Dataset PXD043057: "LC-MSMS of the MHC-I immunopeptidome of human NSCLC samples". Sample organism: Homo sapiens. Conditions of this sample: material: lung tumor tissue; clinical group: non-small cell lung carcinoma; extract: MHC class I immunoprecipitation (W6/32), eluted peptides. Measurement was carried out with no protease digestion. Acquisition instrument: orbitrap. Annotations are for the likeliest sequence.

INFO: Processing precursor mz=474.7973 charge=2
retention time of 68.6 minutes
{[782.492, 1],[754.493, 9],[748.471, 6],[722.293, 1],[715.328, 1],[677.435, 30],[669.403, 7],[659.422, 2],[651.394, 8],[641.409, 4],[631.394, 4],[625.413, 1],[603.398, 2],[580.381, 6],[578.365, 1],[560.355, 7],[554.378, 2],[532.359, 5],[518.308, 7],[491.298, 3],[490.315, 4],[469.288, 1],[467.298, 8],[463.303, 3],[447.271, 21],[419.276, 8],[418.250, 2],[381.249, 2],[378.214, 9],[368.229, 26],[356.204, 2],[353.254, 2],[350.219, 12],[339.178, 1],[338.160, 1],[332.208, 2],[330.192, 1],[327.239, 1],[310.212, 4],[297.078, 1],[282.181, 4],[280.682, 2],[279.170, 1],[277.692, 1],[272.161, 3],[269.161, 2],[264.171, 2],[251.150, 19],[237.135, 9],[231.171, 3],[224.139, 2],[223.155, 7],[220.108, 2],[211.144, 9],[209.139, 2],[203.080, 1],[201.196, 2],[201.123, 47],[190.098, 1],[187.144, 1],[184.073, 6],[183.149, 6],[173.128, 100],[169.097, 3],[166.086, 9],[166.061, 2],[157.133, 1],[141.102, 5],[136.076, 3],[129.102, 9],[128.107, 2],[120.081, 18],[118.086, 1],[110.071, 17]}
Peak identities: 118.086 = y1 +V; 467.298 = y4 +IVH; 580.381 = y5 +I; 677.435 = y6 +P; 748.471 = y7 +A; 201.123 = b2 +SL; 272.161 = b3 +A; 237.135 = y2-H2O; 173.128 = a2; 141.102 = int. AP-CO; 169.097 = int. AP; 183.149 = int. PI-CO; 211.144 = int. PI; 282.181 = int. LAP; 350.219 = int. IVH; 463.303 = int. IIVH; 560.355 = int. PIIVH; 110.071 = imm H
Plausible peptides:
* SLAPIIVHV | 0.95
Modified residues: none
Calculated monoisotopic mass: 947.5804 Da
Precursor mass error: -0.4 ppm
Intensity explained: 53%
Bond coverage: 5 of 8
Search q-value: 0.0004
From protein: Voltage-dependent L-type calcium channel subunit beta-4 (CACNB4, O00305)
Protein positions: 326-334
Protein's organism: Homo sapiens
Neutral mass: 947.580 Da
Residues the ladder does not order: S1-L2, I6-H8
Further peaks fit a co-eluting peptide: AQRIISLF/2 at m/z 474.29, with 166.086 = y1; 279.170 = y2; 356.204 = b3; 469.288 = b4; 669.403 = b6; 782.492 = b7